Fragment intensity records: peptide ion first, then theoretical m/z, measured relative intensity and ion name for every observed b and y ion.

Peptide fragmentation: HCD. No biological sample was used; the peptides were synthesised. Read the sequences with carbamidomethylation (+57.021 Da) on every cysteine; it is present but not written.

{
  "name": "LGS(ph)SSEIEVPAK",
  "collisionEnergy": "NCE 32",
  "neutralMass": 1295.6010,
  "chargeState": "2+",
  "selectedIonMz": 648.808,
  "MZ": [147.11,171.11,218.15,315.20,338.11,414.27,543.31,754.30,785.44,872.47,959.50,1126.50,1183.52],
  "abundance": [1300,1000,900,9999,500,2199,1400,100,1300,1800,600,300,300],
  "ion": ["y1","b2","y2","y3","b3","y4","y5","b7","y7","y8","y9","y10","y11"]
}

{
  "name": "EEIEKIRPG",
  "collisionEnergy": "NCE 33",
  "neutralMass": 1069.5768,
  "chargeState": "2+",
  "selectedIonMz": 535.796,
  "MZ": [173.09,259.09,285.69,329.19,350.21,372.18,406.75,442.28,449.75,471.27,501.22,570.37,699.41,742.40,812.50,898.50,941.54],
  "abundance": [1899,5800,700,3300,700,700,3401,5000,600,1500,200,7597,9999,300,5497,400,300],
  "ion": ["y2","b2","y5^2","y3","y6^2","b3","y7^2","y4","b7^2","y8^2","b4","y5","y6","b6","y7","b7","y8"]
}

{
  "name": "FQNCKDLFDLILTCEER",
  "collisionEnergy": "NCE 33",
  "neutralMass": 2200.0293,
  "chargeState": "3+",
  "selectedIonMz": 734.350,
  "MZ": [175.12,276.13,297.12,304.16,347.64,390.18,433.20,453.71,550.21,584.76,593.23,641.30,678.30,694.28,793.33,807.37,906.41,920.45,1033.53,1148.56,1168.51,1281.59],
  "abundance": [1800,2199,200,1000,200,300,600,500,200,3798,2700,1100,200,7597,700,9999,1200,3100,600,800,1999,900],
  "ion": ["y1","b2","y4^2","y2","y5^2","b3","y3","b7^2","b4","b9^2","y4","b10^2","b5","y5","b6","y6","b7","y7","y8","y9","b9","b10"]
}

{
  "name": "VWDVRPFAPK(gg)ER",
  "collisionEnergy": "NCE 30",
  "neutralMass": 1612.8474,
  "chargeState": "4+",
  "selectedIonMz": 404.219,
  "MZ": [175.12,286.15,304.16,322.18,328.68,357.70,372.21,377.21,401.18,431.23,450.74,479.76,486.26,500.25,546.30,557.81,607.34,643.35,655.85,656.35,664.86,714.39,861.46,900.47,958.51,971.51],
  "abundance": [1999,1899,3601,6601,300,200,200,300,600,200,300,200,400,2800,2500,1100,6298,6699,300,800,9999,600,100,200,800,300],
  "ion": ["y1","b2","y2","y4^2","b5^2","y5^2","y8^3","b6^2","b3","y6^2","b7^2","y7^2","b8^2","b4","y3","y8^2","y9^2","y4","b10^2","b5","y10^2","y5","y6","b7","y7","b8"]
}

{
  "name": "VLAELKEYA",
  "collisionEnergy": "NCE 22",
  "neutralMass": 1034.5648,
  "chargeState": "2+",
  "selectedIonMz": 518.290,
  "MZ": [213.16,253.12,284.20,412.21,413.24,468.76,473.77,510.26,526.32,623.34,752.38,783.46,823.42,936.50,946.52],
  "abundance": [5600,400,800,400,500,700,500,600,300,1100,1400,900,9999,900,600],
  "ion": ["b2","y2","b3","y7^2","b4","y8^2","b8^2","y4","b5","y5","y6","b7","y7","y8","b8"]
}

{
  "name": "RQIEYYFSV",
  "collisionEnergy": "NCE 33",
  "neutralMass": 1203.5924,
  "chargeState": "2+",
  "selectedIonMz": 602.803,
  "MZ": [118.09,205.12,285.17,352.19,398.25,527.29,690.36,853.42,1000.49,1087.52],
  "abundance": [1899,6000,200,300,400,3100,6601,9999,4199,800],
  "ion": ["y1","y2","b2","y3","b3","b4","b5","b6","b7","b8"]
}

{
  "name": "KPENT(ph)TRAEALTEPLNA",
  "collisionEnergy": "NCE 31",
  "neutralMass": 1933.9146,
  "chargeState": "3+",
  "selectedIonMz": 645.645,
  "MZ": [204.10,226.15,554.25,589.76,696.83,761.35,809.88,866.42,1178.52,1291.60],
  "abundance": [4299,1500,1500,3401,3000,9999,2300,1999,800,600],
  "ion": ["y2","b2","b9^2","b10^2","b12^2","b13^2","b14^2","b15^2","b10","b11"]
}